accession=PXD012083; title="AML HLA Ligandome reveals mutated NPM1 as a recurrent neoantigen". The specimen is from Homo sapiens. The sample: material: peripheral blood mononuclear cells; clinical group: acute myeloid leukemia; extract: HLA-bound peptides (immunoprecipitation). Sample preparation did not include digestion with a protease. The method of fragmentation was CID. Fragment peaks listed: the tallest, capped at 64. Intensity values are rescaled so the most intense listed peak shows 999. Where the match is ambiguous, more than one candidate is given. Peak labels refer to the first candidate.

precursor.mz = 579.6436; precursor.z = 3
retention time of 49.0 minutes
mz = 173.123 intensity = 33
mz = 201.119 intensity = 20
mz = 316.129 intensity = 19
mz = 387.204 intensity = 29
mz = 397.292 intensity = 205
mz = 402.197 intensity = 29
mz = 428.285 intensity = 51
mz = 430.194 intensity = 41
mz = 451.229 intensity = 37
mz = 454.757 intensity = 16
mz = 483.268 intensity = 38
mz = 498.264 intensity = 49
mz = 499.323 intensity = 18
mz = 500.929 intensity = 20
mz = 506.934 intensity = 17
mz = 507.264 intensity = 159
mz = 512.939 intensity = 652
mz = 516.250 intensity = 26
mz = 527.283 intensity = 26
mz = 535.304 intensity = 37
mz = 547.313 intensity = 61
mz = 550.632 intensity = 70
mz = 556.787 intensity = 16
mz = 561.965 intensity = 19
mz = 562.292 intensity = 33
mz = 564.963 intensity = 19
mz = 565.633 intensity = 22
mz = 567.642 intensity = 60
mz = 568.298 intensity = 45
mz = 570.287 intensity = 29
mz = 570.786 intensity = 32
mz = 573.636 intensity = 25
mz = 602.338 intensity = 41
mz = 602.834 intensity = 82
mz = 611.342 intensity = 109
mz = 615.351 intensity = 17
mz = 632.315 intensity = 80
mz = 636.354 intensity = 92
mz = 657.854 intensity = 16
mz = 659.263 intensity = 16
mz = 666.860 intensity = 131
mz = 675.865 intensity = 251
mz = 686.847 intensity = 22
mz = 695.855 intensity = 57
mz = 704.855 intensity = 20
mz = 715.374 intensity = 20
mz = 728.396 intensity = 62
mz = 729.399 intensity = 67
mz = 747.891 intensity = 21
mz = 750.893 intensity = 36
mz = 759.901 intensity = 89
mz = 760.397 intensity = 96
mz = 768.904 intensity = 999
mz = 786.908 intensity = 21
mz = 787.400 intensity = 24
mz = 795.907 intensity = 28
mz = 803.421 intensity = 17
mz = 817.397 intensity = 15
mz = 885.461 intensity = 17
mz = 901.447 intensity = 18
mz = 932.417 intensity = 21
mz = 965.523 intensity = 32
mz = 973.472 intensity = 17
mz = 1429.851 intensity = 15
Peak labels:
y5	535.304
y6	636.354
y9++	454.757
y10	965.523
y10++	483.268
y11++	547.313
y12++	611.342
y13++	675.865
y14++	768.904
y14+++	512.939
y15+++	550.632
b2	201.119
b3	387.204
b4	516.250
b9	973.472
b15++	795.907
y12-H2O++	602.338
y12-NH3++	602.834
y13-H2O++	666.860
y14-H2O++	759.901
y14-NH3++	760.397
b15-H2O++	786.908
b15-NH3++	787.400
precursor-H2O+++	573.636
internal WE	316.129
Likeliest peptide: SLWEQKGGSKTSSTIK
P(correct): 99%
Molecular formula: C75H125N21O26
Calculated monoisotopic mass: 1735.9105 Da
Error: -0.9 ppm
Explained intensity: 67%
Backbone bonds with an ion: 11 of 15
Species: Homo sapiens
Observed mass: 1735.909 Da
Residues the ladder does not order: G8-S9, S12-I15